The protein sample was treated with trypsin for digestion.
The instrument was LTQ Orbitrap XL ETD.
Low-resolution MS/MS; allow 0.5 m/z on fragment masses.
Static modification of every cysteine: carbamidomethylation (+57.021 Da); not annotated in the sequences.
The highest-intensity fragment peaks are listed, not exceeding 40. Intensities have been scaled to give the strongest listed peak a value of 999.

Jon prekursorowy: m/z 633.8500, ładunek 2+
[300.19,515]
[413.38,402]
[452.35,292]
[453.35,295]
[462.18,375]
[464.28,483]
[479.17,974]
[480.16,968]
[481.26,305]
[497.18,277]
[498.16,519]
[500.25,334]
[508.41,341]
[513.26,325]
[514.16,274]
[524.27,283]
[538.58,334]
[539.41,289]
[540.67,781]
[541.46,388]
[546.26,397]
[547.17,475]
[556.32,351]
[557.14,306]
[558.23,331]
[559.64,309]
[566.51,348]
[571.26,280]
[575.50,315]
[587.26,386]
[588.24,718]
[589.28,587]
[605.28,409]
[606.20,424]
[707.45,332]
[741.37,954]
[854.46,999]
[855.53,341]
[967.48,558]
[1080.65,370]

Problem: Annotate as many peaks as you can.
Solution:
y4 464.28
y6 +NY 741.37
y7 +L 854.46
y8 +L 967.48
y9 +L 1080.65
b3 +SVL 300.19
b4 +L 413.38
b5-18 508.41
y7+i 855.53

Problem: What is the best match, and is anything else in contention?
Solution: SVLLLNYDTTK
Match probability: 0.99

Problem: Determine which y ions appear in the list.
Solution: y4, y6, y7, y8 and y9.

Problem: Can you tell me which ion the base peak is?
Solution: The ion at m/z 854.46 is y7, corresponding to the last 7 residues (LNYDTTK), charge 1+.

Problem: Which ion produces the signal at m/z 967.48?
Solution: What appears at m/z 967.48 is y8, namely the last 8 residues (LLNYDTTK), charge 1+.

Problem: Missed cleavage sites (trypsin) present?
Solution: No site was missed.